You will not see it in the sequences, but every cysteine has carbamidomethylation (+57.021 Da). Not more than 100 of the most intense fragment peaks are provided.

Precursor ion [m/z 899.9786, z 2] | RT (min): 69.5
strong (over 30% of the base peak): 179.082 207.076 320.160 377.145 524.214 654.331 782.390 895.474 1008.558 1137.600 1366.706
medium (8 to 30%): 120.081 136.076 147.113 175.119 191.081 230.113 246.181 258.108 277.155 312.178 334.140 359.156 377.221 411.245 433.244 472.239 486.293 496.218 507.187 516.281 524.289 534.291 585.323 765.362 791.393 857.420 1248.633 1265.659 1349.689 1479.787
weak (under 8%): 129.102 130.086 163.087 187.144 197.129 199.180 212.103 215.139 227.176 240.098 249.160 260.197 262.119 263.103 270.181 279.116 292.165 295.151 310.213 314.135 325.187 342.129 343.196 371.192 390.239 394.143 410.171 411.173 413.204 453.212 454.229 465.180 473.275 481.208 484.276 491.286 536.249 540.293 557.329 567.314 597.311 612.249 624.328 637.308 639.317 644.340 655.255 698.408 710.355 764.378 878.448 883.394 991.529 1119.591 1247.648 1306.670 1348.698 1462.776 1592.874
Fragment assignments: 175.119 y1; 312.178 y2; 411.245 y3; 540.293 y4; 597.311 y5; 654.331 y6; 782.390 y7; 895.474 y8; 1008.558 y9; 1137.600 y10; 1265.659 y11; 1366.706 y12; 1479.787 y13; 1592.874 y14; 207.076 b1; 320.160 b2; 433.244 b3; 534.291 b4; 791.393 b6; 295.151 y2-NH3; 637.308 y6-NH3; 764.378 y7-H2O; 765.362 y7-NH3; 878.448 y8-NH3; 991.529 y9-NH3; 1119.591 y10-H2O; 1247.648 y11-H2O; 1248.633 y11-NH3; 624.328 y11-H2O 2+; 1348.698 y12-H2O; 1349.689 y12-NH3; 1462.776 y13-NH3; 516.281 b4-H2O; 644.340 b5-H2O; 179.082 a1; 292.165 a2; 187.144 int LT-CO; 197.129 int LT-H2O; 199.180 int LL-CO; 212.103 int TQ-H2O; 215.139 int LT; 227.176 int LL; 230.113 int TQ; 240.098 int QE-H2O; 258.108 int QE; 325.187 int LTQ-H2O; 343.196 int LTQ; 359.156 int TQE; 371.192 int QEL; 472.239 int LTQE; 484.276 int QELL; 136.076 immonium Y
Potential peptides:
1) (+43.01)-YLLTQELLQGGEVHR (confident, 99%)
Modified residues: carbamylation on the N-terminus
Formula: C79H127N23O25
Monoisotopic mass: 1797.9373 Da
Intensity explained: 68%
Bond coverage: 14 of 14
Source protein: Piezo-type mechanosensitive ion channel component 1 (PIEZO1, Q92508)
Location: 1548-1562
Precursor neutral mass: 1797.943 Da
Residues whose order the peaks leave open: none

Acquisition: The material is from Homo sapiens. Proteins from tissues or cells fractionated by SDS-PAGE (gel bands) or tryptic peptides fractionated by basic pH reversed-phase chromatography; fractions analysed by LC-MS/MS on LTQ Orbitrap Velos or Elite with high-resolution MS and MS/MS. Sample conditions: clinical group: histologically normal; time: adult; material: CD4+ T cells; extract: basic reversed-phase peptide fractionation; method: basic reversed-phase fractionation, LTQ Orbitrap Elite; fraction: 18. Digestion: trypsin. Fragmentation | HCD.